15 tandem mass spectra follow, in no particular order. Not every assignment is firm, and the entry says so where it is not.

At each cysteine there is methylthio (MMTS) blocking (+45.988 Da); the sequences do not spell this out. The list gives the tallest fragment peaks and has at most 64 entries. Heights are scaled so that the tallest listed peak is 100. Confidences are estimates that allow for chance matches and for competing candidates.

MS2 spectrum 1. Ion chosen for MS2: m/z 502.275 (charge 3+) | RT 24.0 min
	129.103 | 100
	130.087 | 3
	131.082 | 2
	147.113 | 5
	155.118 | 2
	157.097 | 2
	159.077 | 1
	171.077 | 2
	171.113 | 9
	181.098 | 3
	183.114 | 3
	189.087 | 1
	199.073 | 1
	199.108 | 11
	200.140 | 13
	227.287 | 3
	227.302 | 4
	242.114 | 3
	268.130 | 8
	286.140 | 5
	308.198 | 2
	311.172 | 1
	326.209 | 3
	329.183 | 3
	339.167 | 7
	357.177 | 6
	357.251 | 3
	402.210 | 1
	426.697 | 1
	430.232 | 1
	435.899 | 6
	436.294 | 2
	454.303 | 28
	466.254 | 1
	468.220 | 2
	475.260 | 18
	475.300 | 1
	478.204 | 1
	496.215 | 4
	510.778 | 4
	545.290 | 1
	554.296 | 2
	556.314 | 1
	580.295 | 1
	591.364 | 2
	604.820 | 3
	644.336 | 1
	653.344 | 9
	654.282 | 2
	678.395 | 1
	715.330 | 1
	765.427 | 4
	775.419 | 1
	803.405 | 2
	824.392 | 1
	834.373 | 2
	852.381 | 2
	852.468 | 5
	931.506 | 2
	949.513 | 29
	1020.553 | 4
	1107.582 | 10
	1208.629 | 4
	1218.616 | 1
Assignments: no assignments
Peptide: no confident match
Precursor neutral mass: 1503.803 Da

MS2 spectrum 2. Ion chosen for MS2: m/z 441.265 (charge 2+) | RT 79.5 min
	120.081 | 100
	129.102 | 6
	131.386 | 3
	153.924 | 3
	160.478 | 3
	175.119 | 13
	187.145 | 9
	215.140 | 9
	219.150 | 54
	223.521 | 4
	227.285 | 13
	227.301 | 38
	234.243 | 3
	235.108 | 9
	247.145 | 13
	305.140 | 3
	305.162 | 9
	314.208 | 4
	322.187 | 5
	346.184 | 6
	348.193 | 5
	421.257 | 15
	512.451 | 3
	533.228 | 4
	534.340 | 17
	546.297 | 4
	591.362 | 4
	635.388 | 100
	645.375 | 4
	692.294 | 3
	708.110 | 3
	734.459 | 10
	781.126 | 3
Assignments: [(120.081, "imm(F)"), (175.119, "y1"), (219.150, "a2"), (247.145, "b2"), (305.162, "y2-NH3"), (314.208, "SLL internal"), (322.187, "y2"), (635.388, "y5"), (734.459, "y6")]
Peptide: FVSLLFR, 0.55
Precursor neutral mass: 880.515 Da

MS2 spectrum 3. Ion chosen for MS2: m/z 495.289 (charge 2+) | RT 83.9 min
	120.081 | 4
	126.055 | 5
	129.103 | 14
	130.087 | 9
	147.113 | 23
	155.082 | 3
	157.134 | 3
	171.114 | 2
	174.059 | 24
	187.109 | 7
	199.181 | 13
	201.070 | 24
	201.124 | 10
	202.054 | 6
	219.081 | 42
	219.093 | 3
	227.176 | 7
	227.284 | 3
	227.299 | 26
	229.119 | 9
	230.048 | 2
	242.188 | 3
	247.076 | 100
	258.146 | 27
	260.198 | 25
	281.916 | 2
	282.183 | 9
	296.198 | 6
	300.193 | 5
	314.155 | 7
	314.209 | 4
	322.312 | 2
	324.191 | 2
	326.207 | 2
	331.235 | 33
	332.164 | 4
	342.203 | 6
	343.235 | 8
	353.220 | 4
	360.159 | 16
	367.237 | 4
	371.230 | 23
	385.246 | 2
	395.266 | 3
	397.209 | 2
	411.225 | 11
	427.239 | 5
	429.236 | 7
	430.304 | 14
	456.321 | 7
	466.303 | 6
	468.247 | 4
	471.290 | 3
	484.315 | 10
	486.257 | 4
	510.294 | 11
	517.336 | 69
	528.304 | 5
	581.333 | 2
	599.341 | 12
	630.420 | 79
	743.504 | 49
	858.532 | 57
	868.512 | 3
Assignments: [(129.103, "y1-H2O"), (130.087, "y1-NH3"), (147.113, "y1"), (199.181, "LL-CO internal"), (201.124, "DL-CO internal"), (219.081, "a2"), (227.176, "LL internal"), (229.119, "DL internal"), (242.188, "y2-H2O"), (247.076, "b2"), (258.146, "KE internal"), (260.198, "y2"), (332.164, "a3"), (342.203, "DLL internal"), (360.159, "b3"), (371.230, "y3-H2O"), (484.315, "LLKE internal"), (517.336, "y4"), (630.420, "y5"), (743.504, "y6"), (858.532, "y7")]
Peptide: MDLLKEIK, 0.90
Modified residues: none
Calculated monoisotopic mass: 988.5627 Da
Precursor neutral mass: 988.563 Da
Residues the ladder does not order: K5-E6

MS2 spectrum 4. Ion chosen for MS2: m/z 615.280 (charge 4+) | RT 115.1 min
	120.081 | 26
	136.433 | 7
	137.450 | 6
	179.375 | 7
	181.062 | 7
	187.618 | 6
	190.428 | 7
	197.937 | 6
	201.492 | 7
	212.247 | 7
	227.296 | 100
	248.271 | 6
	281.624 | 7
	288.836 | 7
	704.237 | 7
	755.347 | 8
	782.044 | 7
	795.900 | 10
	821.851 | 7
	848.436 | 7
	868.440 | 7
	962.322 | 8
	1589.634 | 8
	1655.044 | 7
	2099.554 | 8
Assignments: no assignments
Peptide: not identified
Precursor neutral mass: 2457.091 Da

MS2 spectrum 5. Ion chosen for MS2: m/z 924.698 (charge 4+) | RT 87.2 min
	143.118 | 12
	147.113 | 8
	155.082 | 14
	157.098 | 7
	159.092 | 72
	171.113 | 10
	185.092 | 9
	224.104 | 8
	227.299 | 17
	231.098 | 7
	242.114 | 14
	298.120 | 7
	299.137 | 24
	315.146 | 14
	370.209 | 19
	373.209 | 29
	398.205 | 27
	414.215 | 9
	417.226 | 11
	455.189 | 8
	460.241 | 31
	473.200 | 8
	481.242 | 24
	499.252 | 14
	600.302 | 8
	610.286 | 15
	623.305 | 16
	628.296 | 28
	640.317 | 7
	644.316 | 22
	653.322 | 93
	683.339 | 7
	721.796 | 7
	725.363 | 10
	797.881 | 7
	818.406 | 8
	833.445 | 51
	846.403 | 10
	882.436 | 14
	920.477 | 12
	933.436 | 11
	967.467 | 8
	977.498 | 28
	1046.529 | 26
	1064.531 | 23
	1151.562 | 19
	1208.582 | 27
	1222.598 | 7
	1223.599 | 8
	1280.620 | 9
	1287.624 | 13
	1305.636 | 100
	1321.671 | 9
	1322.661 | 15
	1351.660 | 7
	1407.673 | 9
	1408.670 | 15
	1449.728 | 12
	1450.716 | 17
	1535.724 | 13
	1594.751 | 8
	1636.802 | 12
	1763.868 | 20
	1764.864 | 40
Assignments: no assignments
Peptide: unknown
Precursor neutral mass: 3694.763 Da

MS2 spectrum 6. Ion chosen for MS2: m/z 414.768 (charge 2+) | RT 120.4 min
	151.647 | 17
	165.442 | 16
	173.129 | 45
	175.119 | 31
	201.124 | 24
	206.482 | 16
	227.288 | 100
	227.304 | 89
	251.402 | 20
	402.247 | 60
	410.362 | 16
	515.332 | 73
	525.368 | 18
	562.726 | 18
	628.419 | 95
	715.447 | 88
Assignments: [(173.129, "a2"), (175.119, "y1"), (201.124, "b2"), (402.247, "y3"), (515.332, "y4"), (628.419, "y5"), (715.447, "y6")]
Peptide: LSILVQR, 0.30 / ISILVQR, 0.30 / LSLLVQR, 0.30
The I/L forms fit the peaks equally well.
Precursor neutral mass: 827.521 Da

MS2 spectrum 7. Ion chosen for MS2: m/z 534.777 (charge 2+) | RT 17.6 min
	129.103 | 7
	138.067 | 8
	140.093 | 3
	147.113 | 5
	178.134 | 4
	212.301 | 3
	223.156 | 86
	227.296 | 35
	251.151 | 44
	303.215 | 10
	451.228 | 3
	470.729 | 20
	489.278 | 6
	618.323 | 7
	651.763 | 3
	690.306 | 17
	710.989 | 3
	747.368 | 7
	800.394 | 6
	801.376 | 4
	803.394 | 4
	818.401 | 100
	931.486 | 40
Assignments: [(223.156, "a2"), (251.151, "b2"), (801.376, "y7-NH3"), (818.401, "y7"), (931.486, "y8")]
Peptide: HICIVPNAR, 0.45
Precursor neutral mass: 1067.539 Da

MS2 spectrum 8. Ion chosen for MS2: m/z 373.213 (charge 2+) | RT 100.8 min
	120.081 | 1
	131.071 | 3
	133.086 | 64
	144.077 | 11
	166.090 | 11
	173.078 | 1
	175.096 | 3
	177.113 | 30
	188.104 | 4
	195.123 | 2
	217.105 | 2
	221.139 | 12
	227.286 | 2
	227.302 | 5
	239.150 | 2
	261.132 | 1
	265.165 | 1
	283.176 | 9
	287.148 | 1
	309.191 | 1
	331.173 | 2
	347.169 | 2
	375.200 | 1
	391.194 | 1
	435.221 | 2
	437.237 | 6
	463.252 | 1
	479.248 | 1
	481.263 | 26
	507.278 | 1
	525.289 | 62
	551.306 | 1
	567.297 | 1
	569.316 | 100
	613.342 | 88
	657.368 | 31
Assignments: no assignments
Peptide: none found
Precursor neutral mass: 744.411 Da

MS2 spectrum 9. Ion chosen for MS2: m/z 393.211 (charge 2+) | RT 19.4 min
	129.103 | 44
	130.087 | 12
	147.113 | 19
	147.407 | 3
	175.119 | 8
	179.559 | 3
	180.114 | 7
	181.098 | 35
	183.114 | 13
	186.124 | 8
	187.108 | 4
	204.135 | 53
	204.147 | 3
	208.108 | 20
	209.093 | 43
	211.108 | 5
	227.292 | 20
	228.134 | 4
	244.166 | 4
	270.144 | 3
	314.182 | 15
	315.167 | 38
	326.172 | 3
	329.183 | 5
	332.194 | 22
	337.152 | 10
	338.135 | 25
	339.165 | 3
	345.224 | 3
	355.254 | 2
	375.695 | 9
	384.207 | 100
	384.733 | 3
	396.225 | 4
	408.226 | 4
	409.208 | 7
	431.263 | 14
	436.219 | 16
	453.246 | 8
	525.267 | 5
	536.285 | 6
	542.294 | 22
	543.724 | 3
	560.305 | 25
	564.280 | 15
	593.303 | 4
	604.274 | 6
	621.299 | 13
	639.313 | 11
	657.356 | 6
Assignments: [(129.103, "y1-H2O"), (130.087, "y1-NH3"), (147.113, "y1"), (186.124, "y2-H2O"), (187.108, "y2-NH3"), (204.135, "y2"), (208.108, "b2-H2O"), (209.093, "b2-NH3"), (228.134, "VQ internal"), (314.182, "y3-H2O"), (315.167, "y3-NH3"), (326.172, "PEV internal"), (329.183, "y6 2+"), (332.194, "y3"), (337.152, "b3-H2O"), (338.135, "b3-NH3"), (384.207, "precursor-H2O 2+"), (431.263, "y4"), (436.219, "b4-H2O"), (542.294, "y5-H2O"), (560.305, "y5"), (564.280, "b5-H2O"), (621.299, "b6-H2O"), (639.313, "b6"), (657.356, "y6")]
Peptide: QPEVQGK, 0.98
Modified residues: none
Calculated monoisotopic mass: 784.4079 Da
Precursor neutral mass: 784.407 Da
Residues the ladder does not order: none

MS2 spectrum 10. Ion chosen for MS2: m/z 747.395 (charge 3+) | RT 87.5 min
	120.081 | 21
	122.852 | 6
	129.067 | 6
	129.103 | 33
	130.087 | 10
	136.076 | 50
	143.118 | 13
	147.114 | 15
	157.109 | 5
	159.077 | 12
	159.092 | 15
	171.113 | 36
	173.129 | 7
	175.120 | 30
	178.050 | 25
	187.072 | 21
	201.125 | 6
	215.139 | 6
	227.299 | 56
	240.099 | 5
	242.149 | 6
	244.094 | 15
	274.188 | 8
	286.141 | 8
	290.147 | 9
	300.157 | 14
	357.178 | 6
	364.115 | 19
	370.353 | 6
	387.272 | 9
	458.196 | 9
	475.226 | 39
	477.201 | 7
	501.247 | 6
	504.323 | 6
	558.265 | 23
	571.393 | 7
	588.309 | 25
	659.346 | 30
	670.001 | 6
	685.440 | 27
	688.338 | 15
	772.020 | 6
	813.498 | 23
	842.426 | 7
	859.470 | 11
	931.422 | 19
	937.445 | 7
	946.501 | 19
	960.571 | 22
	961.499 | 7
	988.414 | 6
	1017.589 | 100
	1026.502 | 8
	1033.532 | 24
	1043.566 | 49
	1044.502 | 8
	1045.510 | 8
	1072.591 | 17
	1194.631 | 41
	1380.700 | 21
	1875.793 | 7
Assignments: no assignments
Peptide: unidentified
Precursor neutral mass: 2239.163 Da

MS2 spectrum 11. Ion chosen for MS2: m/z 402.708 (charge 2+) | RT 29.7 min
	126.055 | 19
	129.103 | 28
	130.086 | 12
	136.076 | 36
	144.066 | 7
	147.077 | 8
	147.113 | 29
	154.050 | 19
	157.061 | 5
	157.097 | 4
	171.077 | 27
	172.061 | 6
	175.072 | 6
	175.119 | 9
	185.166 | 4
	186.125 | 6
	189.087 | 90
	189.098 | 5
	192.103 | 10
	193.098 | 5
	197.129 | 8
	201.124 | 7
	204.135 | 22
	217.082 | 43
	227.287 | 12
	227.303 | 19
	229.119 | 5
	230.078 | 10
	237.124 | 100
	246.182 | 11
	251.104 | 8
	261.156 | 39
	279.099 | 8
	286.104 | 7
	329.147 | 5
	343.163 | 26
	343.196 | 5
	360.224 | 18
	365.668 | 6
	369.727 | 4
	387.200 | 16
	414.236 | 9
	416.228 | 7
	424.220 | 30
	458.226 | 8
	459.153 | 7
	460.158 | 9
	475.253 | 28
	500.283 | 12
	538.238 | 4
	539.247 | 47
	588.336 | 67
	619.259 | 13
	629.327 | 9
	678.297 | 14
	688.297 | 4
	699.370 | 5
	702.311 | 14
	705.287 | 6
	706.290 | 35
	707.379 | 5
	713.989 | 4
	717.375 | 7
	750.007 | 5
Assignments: no assignments
Peptide: none found
Precursor neutral mass: 803.401 Da

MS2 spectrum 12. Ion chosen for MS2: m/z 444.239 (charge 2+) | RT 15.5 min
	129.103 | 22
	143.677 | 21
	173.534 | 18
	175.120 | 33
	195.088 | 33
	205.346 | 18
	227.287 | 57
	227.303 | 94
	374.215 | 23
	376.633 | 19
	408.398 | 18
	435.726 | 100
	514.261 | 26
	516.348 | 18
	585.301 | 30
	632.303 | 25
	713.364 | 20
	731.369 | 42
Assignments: [(175.120, "y1"), (374.215, "y3"), (435.726, "precursor-NH3 2+"), (514.261, "b4"), (585.301, "b5"), (632.303, "y5"), (713.364, "b6"), (731.369, "y6")]
Peptide: RVEEAQR, 0.90
Modified residues: none
Calculated monoisotopic mass: 886.4621 Da
Precursor neutral mass: 886.463 Da
Residues the ladder does not order: none

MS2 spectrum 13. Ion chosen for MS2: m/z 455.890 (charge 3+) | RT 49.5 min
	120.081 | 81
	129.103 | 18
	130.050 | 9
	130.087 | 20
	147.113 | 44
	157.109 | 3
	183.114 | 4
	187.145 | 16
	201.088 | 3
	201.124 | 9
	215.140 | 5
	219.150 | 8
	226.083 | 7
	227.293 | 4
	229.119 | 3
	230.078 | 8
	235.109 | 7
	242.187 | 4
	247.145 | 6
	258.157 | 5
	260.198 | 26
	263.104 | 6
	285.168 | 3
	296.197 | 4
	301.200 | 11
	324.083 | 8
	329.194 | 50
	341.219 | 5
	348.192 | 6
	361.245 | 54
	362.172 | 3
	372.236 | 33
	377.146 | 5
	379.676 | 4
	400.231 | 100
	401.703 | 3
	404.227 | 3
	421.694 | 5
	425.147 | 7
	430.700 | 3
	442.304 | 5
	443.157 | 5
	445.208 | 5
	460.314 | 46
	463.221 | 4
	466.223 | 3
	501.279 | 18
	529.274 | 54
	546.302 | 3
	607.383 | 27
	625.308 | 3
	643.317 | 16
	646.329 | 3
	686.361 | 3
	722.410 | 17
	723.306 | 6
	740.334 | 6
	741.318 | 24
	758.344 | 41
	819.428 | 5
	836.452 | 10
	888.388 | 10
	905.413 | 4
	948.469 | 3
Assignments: no assignments
Peptide: none found
Precursor neutral mass: 1364.648 Da

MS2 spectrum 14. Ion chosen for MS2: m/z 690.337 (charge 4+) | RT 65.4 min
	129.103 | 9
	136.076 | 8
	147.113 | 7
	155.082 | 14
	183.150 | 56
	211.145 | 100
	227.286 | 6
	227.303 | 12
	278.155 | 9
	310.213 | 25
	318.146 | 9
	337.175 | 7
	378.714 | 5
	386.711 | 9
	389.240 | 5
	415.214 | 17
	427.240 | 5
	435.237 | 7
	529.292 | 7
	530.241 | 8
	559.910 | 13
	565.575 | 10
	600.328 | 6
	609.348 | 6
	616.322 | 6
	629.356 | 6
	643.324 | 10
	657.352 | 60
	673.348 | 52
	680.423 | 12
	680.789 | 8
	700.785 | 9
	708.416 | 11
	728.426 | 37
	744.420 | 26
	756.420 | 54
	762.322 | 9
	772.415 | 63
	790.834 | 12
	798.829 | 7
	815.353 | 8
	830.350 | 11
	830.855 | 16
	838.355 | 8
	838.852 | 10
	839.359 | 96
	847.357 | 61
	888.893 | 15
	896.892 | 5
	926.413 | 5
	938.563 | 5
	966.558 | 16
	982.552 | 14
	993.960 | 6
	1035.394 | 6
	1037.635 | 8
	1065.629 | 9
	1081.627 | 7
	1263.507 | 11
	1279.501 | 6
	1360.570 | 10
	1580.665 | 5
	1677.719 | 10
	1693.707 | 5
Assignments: no assignments
Peptide: none found
Precursor neutral mass: 2757.319 Da

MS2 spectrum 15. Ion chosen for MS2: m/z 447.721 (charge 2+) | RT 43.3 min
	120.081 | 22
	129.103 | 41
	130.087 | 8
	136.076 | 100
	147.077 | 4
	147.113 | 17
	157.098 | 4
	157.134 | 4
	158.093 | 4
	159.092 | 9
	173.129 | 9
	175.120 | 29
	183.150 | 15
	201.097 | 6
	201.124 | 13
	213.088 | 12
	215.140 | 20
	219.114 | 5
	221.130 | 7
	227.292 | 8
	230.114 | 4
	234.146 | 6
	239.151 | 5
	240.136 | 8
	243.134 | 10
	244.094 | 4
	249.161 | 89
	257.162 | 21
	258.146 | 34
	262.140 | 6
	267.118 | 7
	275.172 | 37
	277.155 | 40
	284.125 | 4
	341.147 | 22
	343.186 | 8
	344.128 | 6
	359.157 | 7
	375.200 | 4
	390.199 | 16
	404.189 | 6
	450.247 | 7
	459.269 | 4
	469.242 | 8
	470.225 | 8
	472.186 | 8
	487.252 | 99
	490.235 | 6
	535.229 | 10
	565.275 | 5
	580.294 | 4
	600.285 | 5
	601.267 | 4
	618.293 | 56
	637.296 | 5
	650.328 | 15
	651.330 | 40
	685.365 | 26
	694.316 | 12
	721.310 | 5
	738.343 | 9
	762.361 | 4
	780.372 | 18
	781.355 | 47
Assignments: no assignments
Peptide: unassigned
Precursor neutral mass: 893.427 Da

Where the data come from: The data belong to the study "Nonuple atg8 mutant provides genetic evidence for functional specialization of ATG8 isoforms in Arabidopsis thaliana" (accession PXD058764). The sample was sourced from Arabidopsis thaliana. The study tests whether the nine ATG8 isoforms of Arabidopsis thaliana have specialised functions, using a nonuple atg8 mutant complemented with single isoforms. Proximity labelling proteomics (TurboID fused to ATG8A or ATG8H, with TurboID alone as control) in seedlings under nitrogen starvation or control medium identifies isoform-specific interactors. Experimental condition: strain: Col-0; material: seedlings, 7-day-old; extract: streptavidin pull-down of biotinylated proteins, on-bead trypsin digest. Digested with trypsin. Instrument: Orbitrap Exploris 480, HCD.